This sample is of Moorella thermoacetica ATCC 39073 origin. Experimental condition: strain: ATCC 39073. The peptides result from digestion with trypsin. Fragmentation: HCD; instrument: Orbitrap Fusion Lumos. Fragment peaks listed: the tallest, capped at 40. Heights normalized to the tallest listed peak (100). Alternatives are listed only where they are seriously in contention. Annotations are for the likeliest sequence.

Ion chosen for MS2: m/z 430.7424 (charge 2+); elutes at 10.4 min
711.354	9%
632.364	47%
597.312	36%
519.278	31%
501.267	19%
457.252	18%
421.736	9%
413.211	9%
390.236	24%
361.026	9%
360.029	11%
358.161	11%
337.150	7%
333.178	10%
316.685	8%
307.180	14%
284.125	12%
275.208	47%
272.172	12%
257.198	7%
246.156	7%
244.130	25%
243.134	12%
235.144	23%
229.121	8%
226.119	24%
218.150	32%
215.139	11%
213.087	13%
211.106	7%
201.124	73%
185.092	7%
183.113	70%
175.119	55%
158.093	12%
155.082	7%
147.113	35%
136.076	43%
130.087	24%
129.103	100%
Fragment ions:
147.113 y1
275.208 y2
390.236 y3
519.278 y4
632.364 y5
316.685 y5(2+)
229.121 b2
129.103 y1-18
130.087 y1-17
257.198 y2-18
501.267 y4-18
211.106 b2-18
201.124 a2
421.736 parent-18(2+)
358.161 LED internal
Peptide candidates:
1) EVLEDKK (0.99)
Formula: C37H65N9O14
Calculated monoisotopic mass: 859.4651 Da
Precursor error: +6.0 ppm
Intensity explained: 48%
Cleavages seen: 5 of 6
Observed mass: 859.470 Da
Residues whose order the peaks leave open: E1-V2